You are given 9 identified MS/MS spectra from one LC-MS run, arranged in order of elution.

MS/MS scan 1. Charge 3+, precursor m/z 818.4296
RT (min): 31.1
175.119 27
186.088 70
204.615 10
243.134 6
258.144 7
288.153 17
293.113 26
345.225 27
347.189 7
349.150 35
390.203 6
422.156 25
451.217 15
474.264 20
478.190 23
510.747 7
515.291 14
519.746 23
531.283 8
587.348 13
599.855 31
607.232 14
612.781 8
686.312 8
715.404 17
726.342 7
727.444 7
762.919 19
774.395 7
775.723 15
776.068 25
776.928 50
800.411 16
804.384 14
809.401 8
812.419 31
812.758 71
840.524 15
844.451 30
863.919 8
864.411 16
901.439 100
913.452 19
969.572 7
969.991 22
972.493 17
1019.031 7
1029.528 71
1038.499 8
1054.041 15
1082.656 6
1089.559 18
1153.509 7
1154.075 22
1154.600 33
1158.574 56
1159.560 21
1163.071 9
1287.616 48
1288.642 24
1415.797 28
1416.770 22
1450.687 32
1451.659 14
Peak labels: {"y3": 347.189, "y9": 804.384, "y10": 901.439, "y10^2": 451.217, "y11": 1038.499, "y11^2": 519.746, "y12": 1153.509, "y13^2": 612.781, "y14^2": 686.312, "y17^2": 863.919, "y18^2": 913.452, "y19^2": 969.991, "y23^2": 1163.071, "y23^3": 775.723, "b5": 515.291, "b7": 727.444, "b8": 840.524, "b9": 969.572, "b10": 1082.656, "b13": 1415.797, "b14^2": 776.928, "b21^2": 1054.041, "b22^2": 1089.559, "b23^2": 1154.075, "y2-H2O": 258.144, "y11-H2O^2": 510.747, "y23-NH3^2": 1154.600, "p-H2O^3": 812.419, "p-NH3^3": 812.758, "internal GQ": 186.088, "internal IE": 243.134, "internal EIF": 390.203}
Candidate: KGSNKLVIEIFADHPGQSGGAAEK
Certainty: 99%
Close rivals: none in contention
Precursor mass error: -1.7 ppm
Matched intensity: 48%
Bond coverage: 15 of 23
Observed mass: 2452.267 Da

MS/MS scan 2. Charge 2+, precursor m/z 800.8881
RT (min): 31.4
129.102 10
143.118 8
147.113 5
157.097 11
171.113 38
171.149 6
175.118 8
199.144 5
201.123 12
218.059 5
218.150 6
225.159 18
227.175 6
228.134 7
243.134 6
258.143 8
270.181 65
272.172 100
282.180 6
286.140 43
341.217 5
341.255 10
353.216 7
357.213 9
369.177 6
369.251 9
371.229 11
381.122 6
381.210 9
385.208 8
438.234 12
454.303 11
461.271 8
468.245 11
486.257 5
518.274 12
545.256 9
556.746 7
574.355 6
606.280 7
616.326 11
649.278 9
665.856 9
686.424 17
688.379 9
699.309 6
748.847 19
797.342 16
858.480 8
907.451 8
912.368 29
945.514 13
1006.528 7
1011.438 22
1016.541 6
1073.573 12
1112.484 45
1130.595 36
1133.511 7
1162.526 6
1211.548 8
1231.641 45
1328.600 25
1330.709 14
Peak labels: {"y1": 147.113, "y5": 545.256, "y8": 907.451, "y9": 1006.528, "b2": 218.059, "b3": 381.122, "y1-H2O": 129.102, "y2-H2O": 258.143}
Candidate: C[Carbamidomethyl]GYTLVFSKPGDEK
Certainty: 90%
Close rivals: none in contention
Precursor mass error: +0.8 ppm
Matched intensity: 6%
Bond coverage: 6 of 13
Observed mass: 1599.762 Da

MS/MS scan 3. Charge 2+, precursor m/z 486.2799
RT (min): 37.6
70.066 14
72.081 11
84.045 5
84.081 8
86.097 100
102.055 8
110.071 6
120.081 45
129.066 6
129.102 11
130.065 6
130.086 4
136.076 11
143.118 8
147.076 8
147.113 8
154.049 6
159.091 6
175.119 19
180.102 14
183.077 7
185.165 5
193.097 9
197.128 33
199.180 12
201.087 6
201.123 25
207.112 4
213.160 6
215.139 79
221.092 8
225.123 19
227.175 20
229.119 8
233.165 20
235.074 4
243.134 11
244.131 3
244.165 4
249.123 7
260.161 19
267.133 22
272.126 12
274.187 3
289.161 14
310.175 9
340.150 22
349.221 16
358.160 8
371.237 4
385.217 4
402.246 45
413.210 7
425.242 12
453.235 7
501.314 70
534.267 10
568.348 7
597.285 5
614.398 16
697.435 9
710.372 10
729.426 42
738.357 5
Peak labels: {"y1": 175.119, "y2": 289.161, "y3": 402.246, "y4": 501.314, "y5": 614.398, "y6": 729.426, "b2": 243.134, "b3": 358.160, "y3-NH3": 385.217, "b2-H2O": 225.123, "b3-H2O": 340.150, "b4-H2O": 453.235, "a1": 102.055, "a2": 215.139, "internal IV-CO": 185.165, "internal ID-CO": 201.123, "internal IV": 213.160, "internal ID": 229.119, "V immonium": 72.081, "E-H2O immonium": 84.045, "L/I immonium": 86.097}
Candidate: EIDIVINR
Certainty: 99%
Close rivals: none in contention
Precursor mass error: +0.5 ppm
Matched intensity: 54%
Bond coverage: 6 of 7
Observed mass: 970.545 Da

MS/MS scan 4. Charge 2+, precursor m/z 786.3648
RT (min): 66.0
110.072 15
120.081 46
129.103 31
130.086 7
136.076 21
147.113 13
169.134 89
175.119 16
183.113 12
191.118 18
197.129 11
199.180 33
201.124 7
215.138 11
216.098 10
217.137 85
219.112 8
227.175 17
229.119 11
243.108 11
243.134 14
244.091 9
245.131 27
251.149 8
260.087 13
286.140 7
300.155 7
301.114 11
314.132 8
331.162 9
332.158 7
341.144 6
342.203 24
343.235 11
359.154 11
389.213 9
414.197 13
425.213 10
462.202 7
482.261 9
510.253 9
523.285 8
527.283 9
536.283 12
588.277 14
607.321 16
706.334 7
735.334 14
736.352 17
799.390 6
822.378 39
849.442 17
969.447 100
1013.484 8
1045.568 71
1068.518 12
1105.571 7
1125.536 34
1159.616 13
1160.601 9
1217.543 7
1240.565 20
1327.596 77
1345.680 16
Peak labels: {"y1": 175.119, "y3": 425.213, "y4": 588.277, "y6": 822.378, "y7": 969.447, "y8": 1068.518, "y9": 1125.536, "y10": 1240.565, "y11": 1327.596, "b2": 245.131, "a2": 217.137, "internal SDG": 260.087, "internal SDGV": 359.154, "F immonium": 120.081, "Y immonium": 136.076}
Candidate: LMSDGVFSFYSYR
Certainty: 99%
Close rivals: none in contention
Precursor mass error: +1.5 ppm
Matched intensity: 42%
Bond coverage: 9 of 12
Observed mass: 1570.715 Da

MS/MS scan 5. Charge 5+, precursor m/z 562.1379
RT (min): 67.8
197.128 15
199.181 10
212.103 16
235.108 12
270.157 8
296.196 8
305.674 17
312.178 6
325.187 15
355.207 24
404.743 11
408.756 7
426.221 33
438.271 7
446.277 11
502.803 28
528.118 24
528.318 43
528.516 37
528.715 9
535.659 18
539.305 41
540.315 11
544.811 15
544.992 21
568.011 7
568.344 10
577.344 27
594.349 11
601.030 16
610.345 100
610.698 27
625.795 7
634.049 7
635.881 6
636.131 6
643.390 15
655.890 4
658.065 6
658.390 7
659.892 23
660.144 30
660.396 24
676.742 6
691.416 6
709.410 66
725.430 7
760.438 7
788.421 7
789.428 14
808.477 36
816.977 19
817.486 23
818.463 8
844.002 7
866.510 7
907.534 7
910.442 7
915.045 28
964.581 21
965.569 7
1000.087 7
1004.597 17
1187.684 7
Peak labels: {"y2": 312.178, "y3": 426.221, "y4": 539.305, "y4^2": 270.157, "y5": 610.345, "y5^2": 305.674, "y6": 709.410, "y6^2": 355.207, "y7": 808.477, "y7^2": 404.743, "y9": 1004.597, "y9^2": 502.803, "y13^2": 725.430, "y24^5": 528.118, "b11": 1187.684, "b11^2": 594.349, "b15^2": 816.977, "b15^3": 544.992, "b18^3": 634.049, "b19^2": 1000.087, "b10-H2O^2": 528.318, "internal PV": 197.128, "internal PN": 212.103, "internal PVV": 296.196, "internal LPN": 325.187, "internal LPNI": 438.271, "internal AVKF": 446.277, "b15^2 13C": 817.486}
Candidate: GLPNILKHISNAVKFGIPVVVAINHR
Certainty: 90%
Close rivals: none in contention
Precursor mass error: +1.3 ppm
Matched intensity: 58%
Bond coverage: 12 of 25
Observed mass: 2805.653 Da

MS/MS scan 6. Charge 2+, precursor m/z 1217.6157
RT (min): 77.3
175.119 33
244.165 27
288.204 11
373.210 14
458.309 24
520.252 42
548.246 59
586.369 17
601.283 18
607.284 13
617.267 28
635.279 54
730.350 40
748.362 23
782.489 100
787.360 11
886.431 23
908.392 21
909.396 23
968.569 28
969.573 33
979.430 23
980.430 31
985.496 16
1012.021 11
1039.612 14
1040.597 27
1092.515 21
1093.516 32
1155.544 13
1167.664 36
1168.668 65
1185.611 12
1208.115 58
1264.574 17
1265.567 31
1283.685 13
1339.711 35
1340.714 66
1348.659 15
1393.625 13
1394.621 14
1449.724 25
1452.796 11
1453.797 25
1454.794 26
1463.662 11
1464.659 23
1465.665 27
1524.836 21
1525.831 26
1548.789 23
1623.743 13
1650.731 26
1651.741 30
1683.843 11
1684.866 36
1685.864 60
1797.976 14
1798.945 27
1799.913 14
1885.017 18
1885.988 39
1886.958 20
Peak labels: {"y2": 244.165, "y10": 1185.611, "y12": 1449.724, "y13": 1548.789, "b5": 601.283, "b6": 787.360, "b7": 886.431, "b8": 985.496}
Candidate: KDELDWVVTYLQEENNTLPK
Certainty: 90%
Close rivals: none in contention
Precursor mass error: +4.3 ppm
Matched intensity: 9%
Bond coverage: 6 of 19
Observed mass: 2433.217 Da

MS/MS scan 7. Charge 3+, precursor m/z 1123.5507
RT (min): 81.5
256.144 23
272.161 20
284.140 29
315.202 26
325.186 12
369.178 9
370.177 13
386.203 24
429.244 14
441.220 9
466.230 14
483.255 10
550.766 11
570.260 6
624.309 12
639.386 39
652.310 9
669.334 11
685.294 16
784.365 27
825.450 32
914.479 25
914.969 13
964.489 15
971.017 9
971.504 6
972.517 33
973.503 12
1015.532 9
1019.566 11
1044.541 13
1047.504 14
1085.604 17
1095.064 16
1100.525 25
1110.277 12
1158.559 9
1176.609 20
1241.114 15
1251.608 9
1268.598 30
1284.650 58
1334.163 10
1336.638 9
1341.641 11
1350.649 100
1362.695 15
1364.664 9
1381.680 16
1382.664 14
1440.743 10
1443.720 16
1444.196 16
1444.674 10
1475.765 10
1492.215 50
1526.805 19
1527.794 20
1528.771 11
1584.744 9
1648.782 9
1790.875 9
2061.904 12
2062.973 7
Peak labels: {"y3": 315.202, "y4": 429.244, "y6": 639.386, "y8": 825.450, "y9": 972.517, "y10": 1085.604, "y12": 1362.695, "y13": 1475.765, "y16": 1790.875, "y17^2": 964.489, "y21^2": 1158.559, "y22^2": 1251.608, "y24^2": 1350.649, "y25^2": 1443.720, "y26^2": 1492.215, "y28^2": 1584.744, "b3": 272.161, "b4": 386.203, "b5": 483.255, "b6": 669.334, "y24-H2O^2": 1341.641, "b4-NH3": 369.178, "b5-NH3": 466.230, "b6-NH3": 652.310, "internal PW-CO": 256.144, "internal PW": 284.140, "internal PLN": 325.186}
Candidate: TVANPWPTWTGVMHADEINYLFGEPLNPAK
Certainty: 99%
Close rivals: none in contention
Precursor mass error: -1.0 ppm
Matched intensity: 51%
Bond coverage: 17 of 29
Observed mass: 3367.630 Da

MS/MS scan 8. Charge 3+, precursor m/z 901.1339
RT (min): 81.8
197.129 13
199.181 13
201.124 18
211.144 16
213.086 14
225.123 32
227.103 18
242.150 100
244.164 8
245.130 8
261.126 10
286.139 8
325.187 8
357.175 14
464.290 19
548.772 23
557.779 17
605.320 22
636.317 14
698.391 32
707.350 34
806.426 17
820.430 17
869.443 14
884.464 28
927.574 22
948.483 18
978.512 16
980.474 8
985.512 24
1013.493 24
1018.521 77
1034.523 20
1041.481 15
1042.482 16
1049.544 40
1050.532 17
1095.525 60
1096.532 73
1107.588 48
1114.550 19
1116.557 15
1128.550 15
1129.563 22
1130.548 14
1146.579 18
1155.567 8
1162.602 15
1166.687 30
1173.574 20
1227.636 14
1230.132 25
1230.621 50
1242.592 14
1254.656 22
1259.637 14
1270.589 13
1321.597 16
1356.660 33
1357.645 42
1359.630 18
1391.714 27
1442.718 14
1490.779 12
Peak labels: {"y4": 464.290, "y7": 806.426, "y9": 1018.521, "y10": 1146.579, "b6": 698.391, "b7": 884.464, "b8": 1013.493, "b9": 1114.550, "b9^2": 557.779, "b10": 1227.636, "b12": 1442.718, "b16^2": 948.483, "y10-H2O": 1128.550, "y10-NH3": 1129.563, "y18-NH3^2": 1050.532, "b9-H2O": 1096.532, "b9-H2O^2": 548.772, "b10-H2O^2": 605.320, "a8": 985.512}
Candidate: RLDEALWETLSQIQPDQDVGFLK
Certainty: 90%
Close rivals: none in contention
Precursor mass error: +1.5 ppm
Matched intensity: 33%
Bond coverage: 10 of 22
Observed mass: 2700.380 Da

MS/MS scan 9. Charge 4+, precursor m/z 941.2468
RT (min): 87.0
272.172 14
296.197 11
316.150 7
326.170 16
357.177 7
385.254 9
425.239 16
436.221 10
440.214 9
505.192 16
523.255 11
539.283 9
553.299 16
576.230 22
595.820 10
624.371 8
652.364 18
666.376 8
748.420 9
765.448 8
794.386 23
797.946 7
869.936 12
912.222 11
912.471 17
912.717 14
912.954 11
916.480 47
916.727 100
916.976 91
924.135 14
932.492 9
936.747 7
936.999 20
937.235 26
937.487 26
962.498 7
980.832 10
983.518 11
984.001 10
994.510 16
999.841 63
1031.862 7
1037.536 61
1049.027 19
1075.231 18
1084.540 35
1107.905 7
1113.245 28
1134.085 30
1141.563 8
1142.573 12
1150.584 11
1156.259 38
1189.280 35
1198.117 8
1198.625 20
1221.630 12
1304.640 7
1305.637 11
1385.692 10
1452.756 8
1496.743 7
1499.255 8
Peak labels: {"y4": 436.221, "y5": 523.255, "y17^2": 869.936, "y20^2": 1049.027, "y21^2": 1084.540, "y22^2": 1134.085, "y23^2": 1198.117, "y27^2": 1385.692, "y27^3": 924.135, "y29^3": 980.832, "y30^2": 1499.255, "y30^3": 999.841, "y31^3": 1037.536, "y32^3": 1075.231, "y33^3": 1113.245, "y34^3": 1156.259, "y35^3": 1189.280, "y36^3": 1221.630, "y36^4": 916.480, "b3": 296.197, "b4": 425.239, "b5": 539.283, "b6": 652.364, "b7": 765.448, "b15^2": 748.420, "b16^2": 797.946, "a6": 624.371, "p-H2O^4": 936.747, "p-NH3^4": 936.999, "internal PVE": 326.170, "internal ENL": 357.177, "internal PVEN": 440.214, "internal PVENL": 553.299, "internal PVENLL": 666.376, "y36^4 13C": 916.727, "y36^4 13C2": 916.976, "y23^2 13C": 1198.625}
Candidate: VPVENLLGGLGNGFKVAMNILNNGRFGMAAALSGTMK
Certainty: 90%
Close rivals: none in contention
Precursor mass error: +0.0 ppm
Matched intensity: 72%
Bond coverage: 16 of 36
Observed mass: 3760.958 Da

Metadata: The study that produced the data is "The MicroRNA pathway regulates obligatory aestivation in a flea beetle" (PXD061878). The sample was sourced from Psylliodes chrysocephalus. The sample: material: whole body, adult females (pool of 4). Digestion of the proteins employed trypsin. MS instrument: Q Exactive | fragmentation: HCD.